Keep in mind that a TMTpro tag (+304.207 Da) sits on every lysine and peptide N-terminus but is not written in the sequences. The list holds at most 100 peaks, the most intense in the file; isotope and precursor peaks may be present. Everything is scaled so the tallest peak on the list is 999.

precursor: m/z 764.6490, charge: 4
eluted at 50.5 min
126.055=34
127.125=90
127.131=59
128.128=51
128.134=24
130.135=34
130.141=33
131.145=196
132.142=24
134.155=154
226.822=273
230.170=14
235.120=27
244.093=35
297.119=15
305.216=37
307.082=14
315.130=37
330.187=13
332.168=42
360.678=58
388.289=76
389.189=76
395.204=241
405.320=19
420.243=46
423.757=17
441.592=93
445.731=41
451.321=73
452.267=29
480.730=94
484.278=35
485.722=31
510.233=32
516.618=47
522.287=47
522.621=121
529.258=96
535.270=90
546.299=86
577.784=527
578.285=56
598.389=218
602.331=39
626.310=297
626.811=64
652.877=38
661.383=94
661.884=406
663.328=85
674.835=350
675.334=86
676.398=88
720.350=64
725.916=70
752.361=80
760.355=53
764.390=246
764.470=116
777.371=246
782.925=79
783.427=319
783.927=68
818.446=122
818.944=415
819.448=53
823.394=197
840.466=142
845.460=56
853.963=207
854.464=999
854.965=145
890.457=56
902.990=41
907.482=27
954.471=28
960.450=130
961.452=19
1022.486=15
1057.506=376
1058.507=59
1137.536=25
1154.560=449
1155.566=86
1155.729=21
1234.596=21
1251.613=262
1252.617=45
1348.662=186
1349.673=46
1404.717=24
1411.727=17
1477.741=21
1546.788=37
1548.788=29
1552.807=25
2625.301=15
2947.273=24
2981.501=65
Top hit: DDQGGLKQDAAPPPPHAIEDGYR - high
Mods: only the fixed ones; Calculated monoisotopic mass: 3054.5656 Da; Matched intensity: 73%; Bond coverage: 19 of 22; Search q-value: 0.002; Neutral mass: 3054.567 Da; Specificity: one end was not made by the enzyme; Residues whose order the peaks leave open: I18-E19, G21-R23
Peak annotations: 127.125 tag reporter, 127.131 tag reporter, 128.128 tag reporter, 128.134 tag reporter, 130.135 tag reporter, 130.141 tag reporter, 131.145 tag reporter, 132.142 tag reporter, 134.155 tag reporter, 235.120 internal PH, 244.093 internal DQ, 305.216 cleaved tag, 315.130 internal QDA, 395.204 y(3), 420.243 b(1), 480.730 y(8)^2, 510.233 y(4), 529.258 y(9)^2, 535.270 b(2), 577.784 y(10)^2, 578.285 y(10)^2 iso1, 626.310 y(11)^2, 626.811 y(11)^2 iso1, 652.877 b(7)-H2O^2, 661.884 b(7)^2, 663.328 b(3), 674.835 y(12)^2, 675.334 y(12)^2 iso1, 676.398 internal KQD, 720.350 b(4), 725.916 b(8)^2, 752.361 y(6), 777.371 b(5), 783.427 b(9)^2, 783.927 b(9)^2 iso1, 818.944 b(10)^2, 819.448 b(10)^2 iso1, 823.394 y(7), 845.460 b(11)-H2O^2, 854.464 b(11)^2, 854.965 b(11)^2 iso1, 890.457 b(6), 902.990 b(12)^2, 960.450 y(8), 961.452 y(8) iso1, 1057.506 y(9), 1058.507 y(9) iso1, 1137.536 y(10)-NH3, 1154.560 y(10), 1155.566 y(10) iso1, 1234.596 y(11)-NH3, 1251.613 y(11), 1252.617 y(11) iso1, 1348.662 y(12), 1349.673 y(12) iso1

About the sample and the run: The enzyme used for digestion was trypsin. Instrument: Orbitrap Fusion Lumos.